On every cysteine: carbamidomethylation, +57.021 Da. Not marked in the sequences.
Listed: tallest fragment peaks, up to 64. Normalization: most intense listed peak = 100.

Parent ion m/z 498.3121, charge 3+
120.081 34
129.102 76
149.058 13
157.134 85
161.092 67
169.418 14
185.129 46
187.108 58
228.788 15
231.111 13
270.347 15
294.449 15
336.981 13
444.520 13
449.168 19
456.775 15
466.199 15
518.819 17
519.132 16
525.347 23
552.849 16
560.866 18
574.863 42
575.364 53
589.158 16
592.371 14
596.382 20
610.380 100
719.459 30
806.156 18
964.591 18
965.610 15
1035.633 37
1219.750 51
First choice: ALSTKPRLPLAALAA [probable]
Mods: none; Molecular formula: C68H121N19O18; Precursor mass error: +0.5 ppm; Explained intensity: 46%; Backbone bonds with an ion: 6 of 14; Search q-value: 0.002; From protein: Fibrosin-1-like protein isoform X1 (LOC113498910, A0A7E5W377); Position in protein: 93-107; Organism: Trichoplusia ni; Precursor neutral mass: 1491.914 Da
Peak labels: [(610.38, "b_12^2+"), (157.13, "a_2"), (161.09, "y_2"), (575.36, "b_11^2+ M+1"), (1219.75, "b_12"), (185.13, "b_2"), (574.86, "b_11^2+"), (964.59, "b_9"), (560.87, "y_11^2+")]

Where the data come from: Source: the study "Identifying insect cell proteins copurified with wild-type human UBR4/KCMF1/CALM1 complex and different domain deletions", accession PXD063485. Sample organism: Trichoplusia ni. Experimental condition: strain: High Five cells; material: purified recombinant human UBR4/KCMF1/CALM1 complex with copurified insect proteins; extract: HisTrap affinity and size-exclusion purification. Proteins were proteolysed with Asp-N. Measured on Orbitrap Exploris 480 (HCD).